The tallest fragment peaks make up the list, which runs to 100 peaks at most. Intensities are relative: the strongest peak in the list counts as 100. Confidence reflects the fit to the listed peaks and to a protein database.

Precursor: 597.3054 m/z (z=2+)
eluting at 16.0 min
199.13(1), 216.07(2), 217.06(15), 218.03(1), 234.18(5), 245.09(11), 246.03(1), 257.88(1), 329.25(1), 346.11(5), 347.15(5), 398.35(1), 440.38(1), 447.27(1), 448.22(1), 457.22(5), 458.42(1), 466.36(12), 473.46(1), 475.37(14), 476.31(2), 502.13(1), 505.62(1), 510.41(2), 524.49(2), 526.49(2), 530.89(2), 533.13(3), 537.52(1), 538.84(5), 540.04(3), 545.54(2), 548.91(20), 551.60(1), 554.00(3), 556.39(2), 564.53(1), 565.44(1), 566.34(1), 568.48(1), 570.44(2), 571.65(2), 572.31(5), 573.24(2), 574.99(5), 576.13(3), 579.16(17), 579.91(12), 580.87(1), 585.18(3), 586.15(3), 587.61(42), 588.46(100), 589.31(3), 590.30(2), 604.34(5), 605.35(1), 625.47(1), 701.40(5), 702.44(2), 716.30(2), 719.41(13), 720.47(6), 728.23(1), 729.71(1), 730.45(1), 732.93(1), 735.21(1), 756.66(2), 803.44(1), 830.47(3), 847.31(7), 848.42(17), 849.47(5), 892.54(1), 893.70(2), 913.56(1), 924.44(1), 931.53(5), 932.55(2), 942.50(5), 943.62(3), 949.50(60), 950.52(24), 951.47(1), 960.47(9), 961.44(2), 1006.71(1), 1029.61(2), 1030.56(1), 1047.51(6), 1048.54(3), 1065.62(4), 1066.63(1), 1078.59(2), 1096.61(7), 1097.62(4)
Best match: PFTEDEKISK (99%)
Modified residues: none; Error: -1.1 ppm; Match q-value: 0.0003; Precursor neutral mass: 1192.596 Da; Order not fixed by the main ion series: none
Peak identities: {"234.18": "y2", "475.37": "y4", "604.34": "y5", "719.41": "y6", "848.42": "y7", "949.50": "y8", "1096.61": "y9", "548.91": "y9^2+", "245.09": "b2", "346.11": "b3", "590.30": "b5", "847.31": "b7", "960.47": "b8", "1047.51": "b9", "931.53": "y8-18", "466.36": "y8-18^2+", "457.22": "b4-18", "572.31": "b5-18", "942.50": "b8-18", "1029.61": "b9-18", "217.06": "a2 or y2-17", "588.46": "precursor-18^2+", "458.42": "b4-18 isotope", "476.31": "y4 isotope", "573.24": "b5-18 isotope", "605.35": "y5 isotope", "720.47": "y6 isotope", "849.47": "y7 isotope", "943.62": "b8-18 isotope", "950.52": "y8 isotope", "961.44": "b8 isotope", "1048.54": "b9 isotope", "1097.62": "y9 isotope"}

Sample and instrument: Source species: Bacillus subtilis subsp. subtilis str. 168. For digestion, trypsin was used. How were the ions fragmented? By CID. Fragment masses are of low resolution, good to about 0.5 m/z.